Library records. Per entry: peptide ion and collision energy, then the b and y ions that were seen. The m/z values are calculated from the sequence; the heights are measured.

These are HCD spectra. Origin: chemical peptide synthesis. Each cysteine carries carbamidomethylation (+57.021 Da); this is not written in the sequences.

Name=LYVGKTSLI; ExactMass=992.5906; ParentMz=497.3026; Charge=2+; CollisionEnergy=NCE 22
|m/z|Int.|assignment|
|---:|---:|---:|
|717.451|1000|y7|
|277.155|542|b2|
|618.382|343|y6|
|880.514|124|y8|
|862.503|102|b8|
|132.102|85|y1|
|376.223|64|b3|
|749.419|42|b7|
|440.761|39|y8²⁺|
|359.229|30|y7²⁺|
|561.361|18|y5|
|431.755|16|b8²⁺|
|245.186|12|y2|
|433.266|9|y4|
|662.387|5|b6|
|375.213|3|b7²⁺|

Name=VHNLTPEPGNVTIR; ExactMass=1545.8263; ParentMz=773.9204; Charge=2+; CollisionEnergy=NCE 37
|m/z|Int.|assignment|
|---:|---:|---:|
|237.135|1000|b2|
|982.532|895|y9|
|756.436|607|y7|
|351.178|538|b3|
|1310.706|302|y12|
|1083.579|254|y10|
|175.119|190|y1|
|1196.663|166|y11|
|464.262|92|b4|
|565.309|58|b5|
|389.251|44|y3|
|885.479|30|y8|
|288.203|27|y2|
|488.319|12|y4|
|659.383|10|y6|
|602.362|9|y5|

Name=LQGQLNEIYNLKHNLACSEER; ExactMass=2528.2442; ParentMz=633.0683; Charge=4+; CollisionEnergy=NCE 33
|m/z|Int.|assignment|
|---:|---:|---:|
|817.391|1000|y13²⁺|
|1115.490|750|y9|
|751.304|702|y6|
|680.267|652|y5|
|978.431|530|y8|
|242.150|524|b2|
|995.476|469|y16²⁺|
|873.933|408|y14²⁺|
|304.162|332|y2|
|735.860|323|y12²⁺|
|520.236|316|y4|
|1052.018|309|y17²⁺|
|558.249|302|y9²⁺|
|938.455|300|y15²⁺|
|864.388|236|y7|
|622.296|226|y10²⁺|
|175.119|206|y1|
|299.171|197|b3|
|783.400|164|b7|
|1243.585|161|y10|
|427.230|134|b4|
|678.838|133|y11²⁺|
|654.357|62|b6|
|540.314|56|b5|
|340.637|56|y5²⁺|
|433.204|53|y3|
|763.374|45|y19³⁺|
|1356.669|41|y11|
|663.986|41|y16³⁺|
|545.263|41|y13³⁺|
|582.958|33|y14³⁺|
|701.681|29|y17³⁺|
|1470.712|28|y12|
|896.484|27|b8|
|833.439|26|b14²⁺|
|670.679|18|b17³⁺|

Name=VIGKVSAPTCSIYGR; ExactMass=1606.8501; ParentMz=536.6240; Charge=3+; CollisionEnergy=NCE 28
|m/z|Int.|assignment|
|---:|---:|---:|
|595.320|1000|y5|
|698.356|989|y13²⁺|
|755.350|765|y6|
|395.204|752|y3|
|477.229|512|y8²⁺|
|655.414|510|b7|
|213.160|437|b2|
|508.288|400|y4|
|953.451|325|y8|
|378.179|235|y6²⁺|
|856.398|234|y7|
|754.898|226|y14²⁺|
|232.140|153|y2|
|1111.520|144|y10|
|853.514|129|b9|
|376.737|93|b8²⁺|
|1210.589|75|y11|
|427.261|74|b9²⁺|
|398.276|72|b4|
|584.377|63|b6|
|512.748|58|y9²⁺|
|1024.488|57|y9|
|497.345|56|b5|
|175.119|50|y1|
|669.845|40|y12²⁺|
|254.648|38|y4²⁺|
|1100.577|35|b11|
|507.276|30|b10²⁺|
|328.211|22|b7²⁺|
|270.181|20|b3|
|1013.545|18|b10|
|298.164|18|y5²⁺|
|550.792|16|b11²⁺|
|605.798|15|y11²⁺|

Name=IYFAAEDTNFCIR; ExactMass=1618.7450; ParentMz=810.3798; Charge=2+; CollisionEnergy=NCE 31
|m/z|Int.|assignment|
|---:|---:|---:|
|810.393|1000|y6|
|1125.499|812|y9|
|277.155|677|b2|
|1054.462|586|y8|
|1196.536|583|y10|
|1343.605|520|y11|
|925.420|461|y7|
|424.223|230|b3|
|175.119|183|y1|
|448.234|136|y3|
|709.345|114|y5|
|595.302|96|y4|
|495.260|39|b4|
|288.203|31|y2|
|1506.668|24|y12|

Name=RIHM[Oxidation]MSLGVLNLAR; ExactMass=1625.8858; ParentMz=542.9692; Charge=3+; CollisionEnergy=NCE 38
|m/z|Int.|assignment|
|---:|---:|---:|
|175.119|1000|y1|
|742.457|990|y7|
|277.647|964|b4²⁺|
|586.367|718|y5|
|407.251|639|b3|
|473.283|532|y4|
|386.683|469|b6²⁺|
|855.541|300|y8|
|554.287|259|b4|
|343.167|223|b5²⁺|
|204.129|202|b3²⁺|
|942.573|186|y9|
|471.736|170|b8²⁺|
|359.240|151|y3|
|772.359|129|b6|
|246.156|83|y2|
|1073.614|56|y10|
|685.327|49|b5|

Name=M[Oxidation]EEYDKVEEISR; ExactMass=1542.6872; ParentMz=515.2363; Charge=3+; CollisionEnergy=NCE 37
|m/z|Int.|assignment|
|---:|---:|---:|
|633.320|1000|y5|
|175.119|612|y1|
|732.389|554|y6|
|504.278|499|y4|
|634.312|424|y10²⁺|
|375.235|324|y3|
|262.151|244|y2|
|277.085|199|b2|
|430.745|174|y7²⁺|
|488.259|145|y8²⁺|
|975.511|103|y8|

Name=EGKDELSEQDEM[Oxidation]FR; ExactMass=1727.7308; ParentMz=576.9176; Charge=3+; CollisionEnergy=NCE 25
|m/z|Int.|assignment|
|---:|---:|---:|
|713.292|1000|y5|
|841.351|561|y6|
|598.265|503|y4|
|421.179|307|y6²⁺|
|322.187|264|y2|
|469.223|245|y3|
|559.236|218|b5|
|759.352|195|b7|
|888.395|192|b8|
|672.320|174|b6|
|970.393|118|y7|
|1057.426|100|y8|
|566.244|94|b10²⁺|
|444.701|87|b8²⁺|
|175.119|47|y1|
|380.180|46|b7²⁺|
|357.150|43|y5²⁺|
|299.636|41|y4²⁺|
|485.700|35|y7²⁺|

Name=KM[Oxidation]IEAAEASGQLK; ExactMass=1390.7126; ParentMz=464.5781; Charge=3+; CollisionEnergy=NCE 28
|m/z|Int.|assignment|
|---:|---:|---:|
|532.309|1000|y5|
|603.346|957|y6|
|589.301|840|b5|
|660.339|679|b6|
|445.277|449|y4|
|789.381|381|b7|
|732.389|335|y7|
|518.264|190|b4|
|260.197|140|y2|
|266.658|131|y5²⁺|
|147.113|97|y1|
|302.177|94|y6²⁺|
|395.194|84|b7²⁺|
|330.673|72|b6²⁺|
|295.154|65|b5²⁺|
|389.222|52|b3|
|860.418|48|b8|
|803.426|35|y8|
|388.255|32|y3|
|276.138|28|b2|
|259.636|27|b4²⁺|
|430.713|19|b8²⁺|
|474.229|14|b9²⁺|
|402.217|11|y8²⁺|
|874.463|8|y9|
|195.114|7|b3²⁺|
|366.698|7|y7²⁺|

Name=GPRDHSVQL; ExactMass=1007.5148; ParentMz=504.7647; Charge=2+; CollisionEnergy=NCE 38
|m/z|Int.|assignment|
|---:|---:|---:|
|325.654|1000|b6²⁺|
|650.300|498|b6|
|749.369|447|b7|
|282.138|366|b5²⁺|
|563.268|331|b5|
|375.188|212|b7²⁺|
|426.210|208|b4|
|132.102|121|y1|
|439.217|115|b8²⁺|
|260.160|96|y2|
|311.183|70|b3|
|877.427|40|b8|

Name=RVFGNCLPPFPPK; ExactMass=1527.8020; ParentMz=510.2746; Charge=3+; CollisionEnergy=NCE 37
|m/z|Int.|assignment|
|---:|---:|---:|
|341.218|1000|y3|
|682.392|858|y6|
|574.310|488|b5|
|147.113|481|y1|
|734.340|467|b6|
|643.329|426|b11²⁺|
|244.166|322|y2|
|403.245|238|b3|
|460.267|210|b4|
|585.340|136|y5|
|171.113|108|y3²⁺|
|488.287|106|y4|
|256.177|94|b2|
|637.324|94|y11²⁺|
|367.674|90|b6²⁺|
|341.700|85|y6²⁺|

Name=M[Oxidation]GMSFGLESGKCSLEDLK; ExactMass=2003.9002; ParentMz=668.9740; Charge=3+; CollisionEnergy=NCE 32
|m/z|Int.|assignment|
|---:|---:|---:|
|260.197|1000|y2|
|835.409|852|y15²⁺|
|718.359|697|y13²⁺|
|205.064|683|b2|
|147.113|587|y1|
|336.105|505|b3|
|791.893|397|y14²⁺|
|864.413|312|y7|
|1136.562|252|y10|
|568.784|231|y10²⁺|
|929.440|229|y17²⁺|
|704.383|201|y6|
|375.224|186|y3|
|633.306|173|y11²⁺|
|1049.530|171|y9|
|900.929|153|y16²⁺|
|1265.604|148|y11|
|689.848|143|y12²⁺|
|504.266|138|y4|
|992.508|88|y8|
|525.268|74|y9²⁺|
|423.137|53|b4|
|1435.710|51|y13|
|617.350|48|y5|
|496.758|44|y8²⁺|